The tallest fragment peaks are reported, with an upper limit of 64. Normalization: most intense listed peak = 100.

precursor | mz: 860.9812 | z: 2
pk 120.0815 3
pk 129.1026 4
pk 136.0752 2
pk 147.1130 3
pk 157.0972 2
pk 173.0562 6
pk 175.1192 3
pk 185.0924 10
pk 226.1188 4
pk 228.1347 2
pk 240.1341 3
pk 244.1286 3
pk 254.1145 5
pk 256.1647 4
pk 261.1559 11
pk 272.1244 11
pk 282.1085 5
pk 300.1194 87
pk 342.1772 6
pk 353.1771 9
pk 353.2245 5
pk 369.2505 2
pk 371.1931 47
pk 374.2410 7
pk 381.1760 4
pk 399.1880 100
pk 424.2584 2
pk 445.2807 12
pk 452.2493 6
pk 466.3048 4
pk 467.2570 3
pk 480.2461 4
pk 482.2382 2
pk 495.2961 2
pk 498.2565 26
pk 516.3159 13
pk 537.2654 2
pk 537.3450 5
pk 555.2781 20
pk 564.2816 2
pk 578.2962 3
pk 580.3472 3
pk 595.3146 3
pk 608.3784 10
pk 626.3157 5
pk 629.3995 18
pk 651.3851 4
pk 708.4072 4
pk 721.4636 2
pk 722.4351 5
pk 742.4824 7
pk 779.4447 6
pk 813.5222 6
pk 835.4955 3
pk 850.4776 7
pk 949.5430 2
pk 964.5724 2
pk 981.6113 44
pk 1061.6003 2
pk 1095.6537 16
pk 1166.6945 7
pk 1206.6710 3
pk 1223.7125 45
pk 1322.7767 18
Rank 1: (+27.99)-VGDVVGANPAAILAALNK (85%); or another sequence or form (15%)
Explained intensity: 83%
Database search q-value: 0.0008
Taxon: Sordaria macrospora
Observed mass: 1719.948 Da
Ions assigned:
* 129.10 = y1-H2O
* 147.11 = y1
* 157.10 = a2
* 173.06 = int(GD)
* 185.09 = b2
* 228.13 = int(LN)
* 240.13 = int(PAA)
* 244.13 = y2-NH3
* 256.16 = int(VVG)
* 261.16 = y2
* 272.12 = a3
* 282.11 = b3-H2O
* 300.12 = b3
* 342.18 = int(VGAN)
* 369.25 = int(AAIL)
* 371.19 = a4
* 374.24 = y3
* 381.18 = b4-H2O
* 399.19 = b4
* 445.28 = y4
* 466.30 = int(PAAIL)
* 480.25 = b5-H2O
* 498.26 = b5
* 516.32 = y5
* 537.27 = b6-H2O
* 555.28 = b6
* 626.32 = b7
* 629.40 = y6
* 742.48 = y7
* 813.52 = y8
* 981.61 = y10
* 1095.65 = y11
* 1166.69 = y12
* 1223.71 = y13
* 1322.78 = y14

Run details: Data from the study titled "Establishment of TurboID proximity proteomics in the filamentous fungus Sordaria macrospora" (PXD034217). Sample species: Sordaria macrospora. The peptides come from proteins digested with trypsin. These spectra were measured on Q Exactive HF. Charge deconvolution was applied to those fragments whose charge was readable.